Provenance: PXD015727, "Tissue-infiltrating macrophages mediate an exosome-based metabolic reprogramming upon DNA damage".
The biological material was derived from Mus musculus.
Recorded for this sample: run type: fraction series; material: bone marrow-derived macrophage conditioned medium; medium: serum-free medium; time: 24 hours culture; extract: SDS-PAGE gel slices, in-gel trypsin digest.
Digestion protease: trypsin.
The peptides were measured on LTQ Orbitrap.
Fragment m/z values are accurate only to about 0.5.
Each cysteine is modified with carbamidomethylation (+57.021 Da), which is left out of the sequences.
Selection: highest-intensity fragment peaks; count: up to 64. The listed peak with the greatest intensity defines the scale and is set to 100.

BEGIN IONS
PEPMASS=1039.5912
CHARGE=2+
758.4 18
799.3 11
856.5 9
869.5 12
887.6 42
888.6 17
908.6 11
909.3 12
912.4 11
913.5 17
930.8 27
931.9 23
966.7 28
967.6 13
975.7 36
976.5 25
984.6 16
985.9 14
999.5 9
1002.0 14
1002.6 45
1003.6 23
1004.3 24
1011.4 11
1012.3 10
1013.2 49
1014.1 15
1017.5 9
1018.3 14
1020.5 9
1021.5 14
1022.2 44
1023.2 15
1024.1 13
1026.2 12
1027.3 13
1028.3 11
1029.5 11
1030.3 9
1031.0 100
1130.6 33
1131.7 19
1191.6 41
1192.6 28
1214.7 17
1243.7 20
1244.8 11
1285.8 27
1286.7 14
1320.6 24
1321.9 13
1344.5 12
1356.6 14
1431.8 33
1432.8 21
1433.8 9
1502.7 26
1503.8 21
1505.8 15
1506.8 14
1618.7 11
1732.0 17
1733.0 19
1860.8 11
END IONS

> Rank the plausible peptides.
{"VYSILASTLKDEGKLLEAK": "99%"}

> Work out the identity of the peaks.
prec-H2O^2	1031.0
y9	1002.6
y8	887.6
b11	1191.6
y13	1431.8
y10	1130.6
b11 M+1	1192.6
y14	1502.7
b12	1320.6
y9 M+1	1003.6
y14 M+1	1503.8
y13 M+1	1432.8
y11	1243.7
b16 M+1	1733.0
y10 M+1	1131.7
y7	758.4
b16	1732.0
y8 M+1	888.6
y9-H2O	984.6
b14	1505.8
b14 M+1	1506.8
y8-H2O	869.5
y11 M+1	1244.8
y17^2	908.6
b15	1618.7
b17	1860.8

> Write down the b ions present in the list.
b11, b12, b14, b15, b16 and b17.

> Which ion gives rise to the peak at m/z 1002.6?
m/z 1002.6 = y9; the last 9 residues (DEGKLLEAK), charge 1+.